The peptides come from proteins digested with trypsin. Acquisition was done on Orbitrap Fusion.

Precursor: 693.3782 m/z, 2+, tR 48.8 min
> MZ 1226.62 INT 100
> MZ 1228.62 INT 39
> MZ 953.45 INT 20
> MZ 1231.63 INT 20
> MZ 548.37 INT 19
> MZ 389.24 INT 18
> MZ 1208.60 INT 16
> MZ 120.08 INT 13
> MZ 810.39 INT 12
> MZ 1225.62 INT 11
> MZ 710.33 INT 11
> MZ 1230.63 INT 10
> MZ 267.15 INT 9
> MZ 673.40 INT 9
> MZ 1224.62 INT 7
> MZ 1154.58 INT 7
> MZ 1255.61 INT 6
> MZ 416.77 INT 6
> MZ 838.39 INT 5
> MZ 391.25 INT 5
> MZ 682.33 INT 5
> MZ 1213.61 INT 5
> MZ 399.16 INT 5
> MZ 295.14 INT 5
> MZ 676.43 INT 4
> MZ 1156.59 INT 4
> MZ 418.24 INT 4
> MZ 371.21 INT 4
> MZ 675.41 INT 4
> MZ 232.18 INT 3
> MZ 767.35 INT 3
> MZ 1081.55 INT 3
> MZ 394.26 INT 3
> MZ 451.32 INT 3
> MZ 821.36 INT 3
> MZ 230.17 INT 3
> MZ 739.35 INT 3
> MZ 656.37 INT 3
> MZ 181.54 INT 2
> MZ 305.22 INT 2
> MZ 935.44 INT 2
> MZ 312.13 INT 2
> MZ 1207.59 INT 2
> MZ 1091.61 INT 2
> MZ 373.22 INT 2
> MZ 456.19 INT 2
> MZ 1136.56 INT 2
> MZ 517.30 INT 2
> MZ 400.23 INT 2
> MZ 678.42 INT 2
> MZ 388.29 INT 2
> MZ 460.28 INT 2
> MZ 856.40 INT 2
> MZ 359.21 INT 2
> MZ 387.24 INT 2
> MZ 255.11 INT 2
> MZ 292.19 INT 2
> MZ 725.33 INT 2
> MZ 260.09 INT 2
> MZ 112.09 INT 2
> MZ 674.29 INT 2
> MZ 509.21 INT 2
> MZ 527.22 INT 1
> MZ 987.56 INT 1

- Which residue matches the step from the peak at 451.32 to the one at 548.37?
  The spacing comes out at 97.05. That corresponds to proline (P), residue mass 97.05.

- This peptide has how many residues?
  Residue count: 10.

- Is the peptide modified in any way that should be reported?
  Affirmative: a TMTpro tag on K10.

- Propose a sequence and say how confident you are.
  FFSGDRGAPK(+304.21), confident, 99%

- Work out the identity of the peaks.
  - 112.09: imm. R-NH3
- 120.08: imm. F
- 267.15: a2+
- 295.14: b2+
- 305.22: intact tag
- 416.77: y5++
- 451.32: y1+
- 548.37: y2+
- 676.43: y4+
- 682.33: a6+
- 710.33: b6+
- 739.35: a7+
- 767.35: b7+
- 810.39: a8+
- 821.36: b8-NH3+
- 838.39: b8+
- 935.44: b9+
- 987.56: y7-NH3+
- 1091.61: y8+

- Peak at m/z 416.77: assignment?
  It is y5++ at m/z 416.77: the last 5 residues (RGAPK), charge 2+.

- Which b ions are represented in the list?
  b2, b6, b7, b8 and b9.